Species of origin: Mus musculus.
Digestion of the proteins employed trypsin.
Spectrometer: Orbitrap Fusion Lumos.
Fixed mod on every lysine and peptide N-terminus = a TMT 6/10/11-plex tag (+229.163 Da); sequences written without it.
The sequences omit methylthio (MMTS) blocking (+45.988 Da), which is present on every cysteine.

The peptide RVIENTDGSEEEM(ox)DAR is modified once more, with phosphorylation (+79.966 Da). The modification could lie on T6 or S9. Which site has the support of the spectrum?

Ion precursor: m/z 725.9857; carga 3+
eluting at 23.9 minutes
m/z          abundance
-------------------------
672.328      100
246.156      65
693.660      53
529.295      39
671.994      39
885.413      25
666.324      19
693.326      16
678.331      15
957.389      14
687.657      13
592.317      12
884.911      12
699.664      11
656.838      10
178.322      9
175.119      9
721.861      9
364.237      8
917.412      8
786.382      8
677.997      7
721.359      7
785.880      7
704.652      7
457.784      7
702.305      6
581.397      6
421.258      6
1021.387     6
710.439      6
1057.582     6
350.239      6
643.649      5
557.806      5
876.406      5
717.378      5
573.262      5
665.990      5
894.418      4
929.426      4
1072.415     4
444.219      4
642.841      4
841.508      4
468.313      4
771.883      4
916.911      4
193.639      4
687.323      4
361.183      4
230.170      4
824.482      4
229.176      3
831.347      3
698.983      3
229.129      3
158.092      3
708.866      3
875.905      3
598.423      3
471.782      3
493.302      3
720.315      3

Evidence: b7^2+ at 529.295, b8^2+ at 557.806 and b7 at 1057.582. Fits S9. Does not fit T6. It sits on S9: RVIENTDGS(ph)EEEM(ox)DAR.

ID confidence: very strong, 99%
What each peak is:
* 246.156 = y2
* 529.295 = b7^2+
* 693.326 = parent-98^3+
* 957.389 = b14-17^2+
* 592.317 = b9-98^2+
* 656.838 = b10-98^2+
* 175.119 = y1
* 721.861 = b11-98^2+ iso1
* 364.237 = b4^2+
* 917.412 = b14-98^2+ iso1
* 786.382 = b12-98^2+ iso1
* 721.359 = b11-98^2+
* 785.880 = b12-98^2+
* 704.652 = parent-64^3+
* 702.305 = y6-64
* 581.397 = b3-17
* 421.258 = b5^2+
* 1021.387 = y9-98
* 710.439 = b4-17
* 1057.582 = b7
* 557.806 = b8^2+
* 573.262 = y5-64
* 444.219 = y4-64
* 841.508 = b5
* 468.313 = b2-17
* 916.911 = b14-98^2+
* 193.639 = b1^2+
* 361.183 = y3
* 230.170 = tag ion
* 824.482 = b5-17
* 831.347 = y7-64
* 229.129 = y2-17
* 158.092 = y1-17
* 598.423 = b3
* 471.782 = b6^2+
* 720.315 = parent-17^3+